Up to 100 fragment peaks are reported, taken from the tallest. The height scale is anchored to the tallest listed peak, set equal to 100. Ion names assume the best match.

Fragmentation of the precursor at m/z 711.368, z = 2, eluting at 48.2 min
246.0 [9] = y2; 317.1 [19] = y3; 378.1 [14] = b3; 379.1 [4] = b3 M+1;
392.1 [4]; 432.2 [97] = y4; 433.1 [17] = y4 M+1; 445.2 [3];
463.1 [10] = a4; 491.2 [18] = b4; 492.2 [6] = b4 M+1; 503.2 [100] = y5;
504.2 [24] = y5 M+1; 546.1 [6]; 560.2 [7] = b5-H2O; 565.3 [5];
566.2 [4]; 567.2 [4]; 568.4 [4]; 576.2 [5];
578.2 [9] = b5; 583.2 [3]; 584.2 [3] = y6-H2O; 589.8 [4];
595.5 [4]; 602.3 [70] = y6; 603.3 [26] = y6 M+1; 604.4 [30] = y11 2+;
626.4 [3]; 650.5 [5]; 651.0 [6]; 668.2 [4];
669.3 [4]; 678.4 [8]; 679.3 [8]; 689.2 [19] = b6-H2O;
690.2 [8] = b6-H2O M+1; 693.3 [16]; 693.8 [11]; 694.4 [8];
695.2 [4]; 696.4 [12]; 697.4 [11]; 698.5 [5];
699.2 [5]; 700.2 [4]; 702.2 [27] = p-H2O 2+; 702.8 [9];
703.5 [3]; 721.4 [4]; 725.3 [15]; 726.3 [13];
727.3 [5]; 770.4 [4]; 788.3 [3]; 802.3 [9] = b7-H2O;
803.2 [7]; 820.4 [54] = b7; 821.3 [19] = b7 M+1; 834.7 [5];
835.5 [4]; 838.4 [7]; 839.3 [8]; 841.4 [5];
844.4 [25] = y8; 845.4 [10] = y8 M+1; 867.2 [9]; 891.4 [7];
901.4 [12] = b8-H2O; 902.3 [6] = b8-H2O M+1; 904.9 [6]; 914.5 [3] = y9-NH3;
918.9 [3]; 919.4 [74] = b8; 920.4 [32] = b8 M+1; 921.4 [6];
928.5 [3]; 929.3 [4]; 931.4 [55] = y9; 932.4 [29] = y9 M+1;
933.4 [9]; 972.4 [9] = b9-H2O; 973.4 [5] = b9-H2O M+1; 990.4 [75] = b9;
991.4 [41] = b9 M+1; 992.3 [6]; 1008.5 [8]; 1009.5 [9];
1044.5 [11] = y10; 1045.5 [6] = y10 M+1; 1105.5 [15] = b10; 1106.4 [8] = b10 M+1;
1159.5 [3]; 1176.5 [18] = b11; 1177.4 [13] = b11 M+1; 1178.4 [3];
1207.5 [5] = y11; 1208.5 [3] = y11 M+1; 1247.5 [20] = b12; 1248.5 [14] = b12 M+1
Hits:
  VDYLSELVADAAR - 0.99
Modifications: none
Elemental formula: C62H100N16O22
Calculated mass: 1420.7198 Da
Intensity explained: 77%

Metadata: Experimental condition: organism: Homo sapiens; material: blood serum; extract: polymeric IgA1 fraction. Digest: trypsin. Acquired on LTQ Orbitrap Velos. Fragment masses are of low resolution, good to about 0.5 m/z.